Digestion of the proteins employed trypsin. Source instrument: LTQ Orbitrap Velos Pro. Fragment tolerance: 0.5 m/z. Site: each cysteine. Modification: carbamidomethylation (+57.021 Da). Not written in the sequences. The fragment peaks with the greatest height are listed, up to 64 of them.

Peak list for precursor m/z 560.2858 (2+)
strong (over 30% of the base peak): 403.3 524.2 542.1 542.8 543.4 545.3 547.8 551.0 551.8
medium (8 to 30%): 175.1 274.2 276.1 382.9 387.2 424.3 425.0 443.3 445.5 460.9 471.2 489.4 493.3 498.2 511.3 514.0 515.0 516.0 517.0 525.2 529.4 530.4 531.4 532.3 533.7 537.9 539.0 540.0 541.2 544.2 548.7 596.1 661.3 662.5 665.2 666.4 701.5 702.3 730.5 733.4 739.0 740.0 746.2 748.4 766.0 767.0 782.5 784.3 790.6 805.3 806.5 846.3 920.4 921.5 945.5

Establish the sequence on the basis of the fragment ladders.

The precursor at m/z 560.2858, charge 2+, has a neutral mass of 1118.557 Da.

y series, C-terminal residue first, counted from water plus a proton (19.018):
y1 175.1: +156.1 = R
y2 274.2: +99.1 = V
y3 387.2: +113.0 = L/I
y4 524.2: +137.0 = H
y5 661.3: +137.1 = H
y6 748.4: +87.1 = S
y7 805.3: +56.9 = G
y8 920.4: +115.1 = D
The gap from the last y ion to the whole peptide (MH+) is 199.2, which corresponds to a gap that fits A + K/Q (order open)

b ladder, read from the N-terminal end, beginning with a proton (1.007):
b 596.1: +595.1 = an open gap
b 846.3: +250.2 = a gap that fits H + L/I, or S + Y (order open)
b 945.5: +99.2 = V
MH+ less water exceeds the last b ion by 156.1, corresponding to R

Putting the steps together: [199.2 Da]DGSHHLVR. This is not a full sequence. L stands for leucine or isoleucine, which have the same mass.

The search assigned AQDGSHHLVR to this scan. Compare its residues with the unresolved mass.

- AQ: calculated 199.096, observed 199.2
The whole peptide comes to 1118.558 Da, against 1118.557 measured.

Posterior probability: 0.99
Labelled peaks:
175.1 y1
274.2 y2
387.2 y3
403.3 y7^2+
460.9 y8^2+
524.2 y4
551.0 p-H2O^2+
596.1 b6
661.3 y5
662.5 y5 M+1
748.4 y6
805.3 y7
846.3 b8
920.4 y8
921.5 y8 M+1
945.5 b9